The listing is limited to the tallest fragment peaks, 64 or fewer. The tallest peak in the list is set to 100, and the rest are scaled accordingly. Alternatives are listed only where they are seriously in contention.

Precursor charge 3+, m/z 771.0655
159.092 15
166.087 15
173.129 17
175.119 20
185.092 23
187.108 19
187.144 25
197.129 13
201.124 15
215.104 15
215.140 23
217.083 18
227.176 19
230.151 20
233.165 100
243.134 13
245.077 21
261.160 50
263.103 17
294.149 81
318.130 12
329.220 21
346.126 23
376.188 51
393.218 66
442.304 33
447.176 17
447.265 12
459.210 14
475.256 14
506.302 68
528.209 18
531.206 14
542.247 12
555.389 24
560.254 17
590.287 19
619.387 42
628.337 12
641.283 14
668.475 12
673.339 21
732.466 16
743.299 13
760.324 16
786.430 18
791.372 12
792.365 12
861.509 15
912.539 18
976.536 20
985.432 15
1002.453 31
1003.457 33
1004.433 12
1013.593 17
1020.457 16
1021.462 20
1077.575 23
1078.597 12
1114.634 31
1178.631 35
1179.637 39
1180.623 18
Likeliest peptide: IFDVDNSQTITTDELLLVM(ox)K
Estimated probability: 0.99
Modified residues: oxidation on M19
Monoisotopic mass: 2310.1665 Da
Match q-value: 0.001
Residues the ladder does not order: I1-F2, N6-S7, Q8-T9, M19-K20
Explained peaks: 187.108 [int(DV-28)], 187.144 [int(TI-28)], 197.129 [int(TI-18)], 215.104 [int(DV)], 215.140 [int(TI)], 217.083 [int(TD)], 227.176 [int(LL)], 230.151 [y2-64], 233.165 [a2], 243.134 [int(EL)], 245.077 [int(DE)], 261.160 [b2], 263.103 [int(FD)], 294.149 [y2], 318.130 [int(TTD)], 329.220 [y3-64], 346.126 [int(TDE)], 376.188 [b3], 393.218 [y3], 442.304 [y4-64], 447.176 [int(TTDE)], 459.210 [int(TDEL)], 475.256 [b4], 506.302 [y4], 555.389 [y5-64], 590.287 [b5], 619.387 [y5], 668.475 [y6-64], 732.466 [y6], 791.372 [b7], 861.509 [y7], 912.539 [y8-64], 976.536 [y8], 1002.453 [b9-18], 1003.457 [b9-18 iso1], 1013.593 [y9-64], 1020.457 [b9], 1021.462 [b9 iso1], 1077.575 [y9], 1114.634 [y10-64], 1178.631 [y10], 1179.637 [y10 iso1]

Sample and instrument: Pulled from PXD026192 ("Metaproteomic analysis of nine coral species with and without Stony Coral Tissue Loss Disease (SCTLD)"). Sample details: organism: Pseudodiploria clivosa; material: coral nubbin (tissue with skeleton). Proteins were cut into peptides with trypsin. The peptides were measured on Orbitrap Fusion Lumos.